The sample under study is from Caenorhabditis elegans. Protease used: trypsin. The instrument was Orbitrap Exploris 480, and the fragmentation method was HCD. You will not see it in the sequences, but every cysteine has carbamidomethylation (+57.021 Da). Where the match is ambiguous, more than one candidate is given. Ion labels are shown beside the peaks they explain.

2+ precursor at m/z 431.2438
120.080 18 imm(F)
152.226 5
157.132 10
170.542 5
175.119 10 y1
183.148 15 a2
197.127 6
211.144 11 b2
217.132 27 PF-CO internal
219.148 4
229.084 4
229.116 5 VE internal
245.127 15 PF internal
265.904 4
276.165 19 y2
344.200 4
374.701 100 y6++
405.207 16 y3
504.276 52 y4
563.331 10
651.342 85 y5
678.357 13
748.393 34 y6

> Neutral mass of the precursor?
It is 860.473 Da, since (m/z − 1.00728) × 2 gives that value.

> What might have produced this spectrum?
LPFVETR, almost certain

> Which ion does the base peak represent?
The ion y6++ accounts for m/z 374.701: the last 6 residues (PFVETR), charge 2+.